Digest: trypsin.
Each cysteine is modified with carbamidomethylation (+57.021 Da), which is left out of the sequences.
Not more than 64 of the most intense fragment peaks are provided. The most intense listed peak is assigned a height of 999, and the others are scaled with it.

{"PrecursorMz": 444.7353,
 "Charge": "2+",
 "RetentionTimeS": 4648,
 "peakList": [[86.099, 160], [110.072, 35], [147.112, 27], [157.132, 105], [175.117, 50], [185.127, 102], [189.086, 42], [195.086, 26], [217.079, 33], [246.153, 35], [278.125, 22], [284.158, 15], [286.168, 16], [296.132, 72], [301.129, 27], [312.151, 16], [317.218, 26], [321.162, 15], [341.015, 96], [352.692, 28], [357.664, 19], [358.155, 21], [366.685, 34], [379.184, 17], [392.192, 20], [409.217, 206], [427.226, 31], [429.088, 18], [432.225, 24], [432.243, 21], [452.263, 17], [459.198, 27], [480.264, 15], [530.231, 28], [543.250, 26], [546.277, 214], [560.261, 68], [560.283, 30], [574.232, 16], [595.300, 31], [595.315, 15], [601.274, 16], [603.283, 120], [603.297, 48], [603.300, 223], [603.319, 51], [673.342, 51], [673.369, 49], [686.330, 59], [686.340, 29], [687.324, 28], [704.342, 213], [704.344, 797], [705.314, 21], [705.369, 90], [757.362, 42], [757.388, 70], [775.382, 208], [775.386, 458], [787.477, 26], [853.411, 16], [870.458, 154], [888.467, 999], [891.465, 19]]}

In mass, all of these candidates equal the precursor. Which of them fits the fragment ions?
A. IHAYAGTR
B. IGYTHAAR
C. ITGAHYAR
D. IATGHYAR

Option D: IATGHYAR.

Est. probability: 99%
Fragment matches: 86.099 (imm. L/I); 110.072 (imm. H); 157.132 (a2); 175.117 (y1); 185.127 (b2); 195.086 (internal-GH); 246.153 (y2); 278.125 (internal-TGH-H2O); 296.132 (internal-TGH); 301.129 (internal-HY); 379.184 (y7-H2O++); 392.192 (y3-NH3); 409.217 (y3); 452.263 (a5); 459.198 (internal-TGHY); 480.264 (b5); 546.277 (y4); 603.300 (y5); 686.340 (y6-H2O); 687.324 (y6-NH3); 704.344 (y6); 757.362 (y7-H2O); 775.386 (y7); 888.467 (precursor)